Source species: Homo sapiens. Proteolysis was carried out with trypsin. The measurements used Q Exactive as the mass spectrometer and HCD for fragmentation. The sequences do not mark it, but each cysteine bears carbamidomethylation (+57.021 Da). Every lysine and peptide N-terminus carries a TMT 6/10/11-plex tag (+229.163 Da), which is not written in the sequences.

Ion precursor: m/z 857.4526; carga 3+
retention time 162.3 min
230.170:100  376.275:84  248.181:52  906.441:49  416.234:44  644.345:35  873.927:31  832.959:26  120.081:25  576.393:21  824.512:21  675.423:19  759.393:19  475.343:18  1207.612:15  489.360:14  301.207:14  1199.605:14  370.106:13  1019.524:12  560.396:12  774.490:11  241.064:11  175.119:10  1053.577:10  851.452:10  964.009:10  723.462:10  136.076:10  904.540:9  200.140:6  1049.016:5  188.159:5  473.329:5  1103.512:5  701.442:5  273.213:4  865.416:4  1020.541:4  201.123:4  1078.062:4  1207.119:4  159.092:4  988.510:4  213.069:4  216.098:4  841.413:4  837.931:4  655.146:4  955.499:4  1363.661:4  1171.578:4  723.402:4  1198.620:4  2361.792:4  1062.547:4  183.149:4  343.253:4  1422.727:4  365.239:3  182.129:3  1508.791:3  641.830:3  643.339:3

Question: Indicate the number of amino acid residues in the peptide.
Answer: Residue count: 18.

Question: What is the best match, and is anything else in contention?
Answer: ADIDFDIIRNDNDTFTVK
Conf.: 99%

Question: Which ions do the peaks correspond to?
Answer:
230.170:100 [whole tag]  376.275:84 [y1]  248.181:52 [none]  906.441:49 [b6]  416.234:44 [b2]  644.345:35 [b4]  873.927:31 [b13++]  832.959:26 [y12++]  120.081:25 [imm F]  576.393:21 [y3]  824.512:21 [y5]  675.423:19 [none]  759.393:19 [b11++]  475.343:18 [y2]  1207.612:15 [none]  489.360:14 [none]  301.207:14 [b1]  1199.605:14 [none]  370.106:13 [none]  1019.524:12 [b7]  560.396:12 [none]  774.490:11 [none]  241.064:11 [none]  175.119:10 [none]  1053.577:10 [y7]  851.452:10 [prec-H2O+++]  964.009:10 [y14++]  723.462:10 [y4]  136.076:10 [none]  904.540:9 [none]  200.140:6 [none]  1049.016:5 [none]  188.159:5 [none]  473.329:5 [none]  1103.512:5 [none]  701.442:5 [none]  273.213:4 [a1]  865.416:4 [b13-NH3++]  1020.541:4 [none]  201.123:4 [internal-TV]  1078.062:4 [y16++]  1207.119:4 [none]  159.092:4 [none]  988.510:4 [none]  213.069:4 [none]  216.098:4 [none]  841.413:4 [none]  837.931:4 [none]  655.146:4 [none]  955.499:4 [y14-NH3++]  1363.661:4 [none]  1171.578:4 [none]  723.402:4 [none]  1198.620:4 [none]  2361.792:4 [none]  1062.547:4 [none]  183.149:4 [none]  343.253:4 [none]  1422.727:4 [none]  365.239:3 [none]  182.129:3 [none]  1508.791:3 [none]  641.830:3 [y9++]  643.339:3 [none]

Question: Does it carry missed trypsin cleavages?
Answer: Missed cleavage count: 1; located after R9.